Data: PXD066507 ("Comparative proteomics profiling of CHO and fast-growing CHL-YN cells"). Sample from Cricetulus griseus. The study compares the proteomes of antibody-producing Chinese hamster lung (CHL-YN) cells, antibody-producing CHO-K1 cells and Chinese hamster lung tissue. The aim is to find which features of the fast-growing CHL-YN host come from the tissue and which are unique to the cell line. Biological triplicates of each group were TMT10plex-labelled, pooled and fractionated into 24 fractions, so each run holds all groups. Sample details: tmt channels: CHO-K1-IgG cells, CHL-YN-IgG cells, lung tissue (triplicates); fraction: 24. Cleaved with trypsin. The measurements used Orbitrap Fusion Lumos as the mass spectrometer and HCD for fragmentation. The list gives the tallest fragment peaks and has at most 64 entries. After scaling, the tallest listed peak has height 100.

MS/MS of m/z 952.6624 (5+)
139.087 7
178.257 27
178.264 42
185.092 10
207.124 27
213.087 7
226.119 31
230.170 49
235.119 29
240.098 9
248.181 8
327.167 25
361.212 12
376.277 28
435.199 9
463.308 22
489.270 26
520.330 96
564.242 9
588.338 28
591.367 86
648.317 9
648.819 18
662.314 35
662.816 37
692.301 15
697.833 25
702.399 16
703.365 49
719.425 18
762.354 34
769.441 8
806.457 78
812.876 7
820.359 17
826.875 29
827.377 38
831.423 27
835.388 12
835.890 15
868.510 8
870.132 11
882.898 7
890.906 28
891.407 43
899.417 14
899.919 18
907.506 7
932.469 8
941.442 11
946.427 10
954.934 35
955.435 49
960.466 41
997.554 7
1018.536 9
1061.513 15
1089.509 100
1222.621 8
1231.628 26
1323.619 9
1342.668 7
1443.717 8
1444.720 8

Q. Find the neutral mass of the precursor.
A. 4758.276 Da [(m/z − 1.00728) × 5].

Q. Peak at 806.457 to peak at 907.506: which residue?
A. A gap of 101.049 fits threonine (T), residue mass 101.048.

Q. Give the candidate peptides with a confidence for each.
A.
1. (tmt)-MQVDQEEPHAEEQQPQTPAENK(tmt)VESEEM(ox)ETSQAGSK(tmt) (confidence 99%)

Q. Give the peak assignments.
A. {"1089.509": "b7", "520.330": "y3", "591.367": "y4", "806.457": "y6", "703.365": "b4", "955.435": "b14^2 13C", "230.170": "whole tag", "891.407": "b13^2 13C", "960.466": "b6", "827.377": "b12^2 13C", "662.816": "b9^2 13C", "662.314": "b9^2", "954.934": "b14^2", "762.354": "b11^2", "226.119": "int QP", "235.119": "int PH", "826.875": "b12^2", "890.906": "b13^2", "376.277": "y1", "588.338": "b3", "831.423": "b5", "207.124": "int PH-CO", "489.270": "b2", "697.833": "b10^2", "327.167": "int PQT", "463.308": "y2", "719.425": "y5", "702.399": "y5-NH3", "692.301": "int PHAEEQ", "1061.513": "a7", "361.212": "b1", "946.427": "b14-NH3^2", "435.199": "int EPHA", "1323.619": "b9", "564.242": "int PHAEE", "1018.536": "y8-H2O", "868.510": "int PAENK(tmt)V", "769.441": "int PAENK(tmt)", "932.469": "a6", "907.506": "y7"}

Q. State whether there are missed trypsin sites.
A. Missed sites: 1, after K22.